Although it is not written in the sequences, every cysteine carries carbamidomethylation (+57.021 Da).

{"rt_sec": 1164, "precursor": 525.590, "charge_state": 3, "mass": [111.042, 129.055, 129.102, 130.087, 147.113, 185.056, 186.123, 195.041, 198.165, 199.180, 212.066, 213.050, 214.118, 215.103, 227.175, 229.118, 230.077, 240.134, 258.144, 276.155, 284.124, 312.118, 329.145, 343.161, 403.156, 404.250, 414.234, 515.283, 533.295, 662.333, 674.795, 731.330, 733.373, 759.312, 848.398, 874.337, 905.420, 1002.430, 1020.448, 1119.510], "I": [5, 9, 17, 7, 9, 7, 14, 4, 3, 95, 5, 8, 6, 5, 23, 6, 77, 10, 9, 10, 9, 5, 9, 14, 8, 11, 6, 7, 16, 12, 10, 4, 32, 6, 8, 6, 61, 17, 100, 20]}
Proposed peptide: LLDNVDGDAEEKEK
Confidence: 99%
PTMs: none | Theoretical neutral mass: 1573.7471 Da | Cleavages seen: 11 of 13 | From protein: Coatomer subunit beta (SMACR_07343, A0A8S8ZH61) | Position in protein: 491-504 | Organism: Sordaria macrospora | Precursor neutral mass: 1573.748 Da | Order taken from the database: D3-N4
Identified fragments: y1-H2O 129.102 | y1-NH3 130.087 | y1 147.113 | internal NV-CO 186.123 | a2 199.180 | internal NV 214.118 | internal VD 215.103 | b2 227.175 | internal LD 229.118 | internal DN 230.077 | y2-H2O 258.144 | y2 276.155 | internal DNV 329.145 | internal LDN 343.161 | y3 404.250 | y4-H2O 515.283 | y4 533.295 | y5 662.333 | y12 2+ 674.795 | y6 733.373 | y7 848.398 | y8 905.420 | y9-H2O 1002.430 | y9 1020.448 | y10 1119.510

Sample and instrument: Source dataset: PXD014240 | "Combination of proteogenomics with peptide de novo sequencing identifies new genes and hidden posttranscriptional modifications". organism=Sordaria macrospora. Recorded for this sample: strain: R19027 (wild type); genotype: wild type; genome: PRJNA391581; material: mycelium; time: 7 days; medium: BMM liquid medium; method: trypsin digestion, pH 8. Digest: trypsin.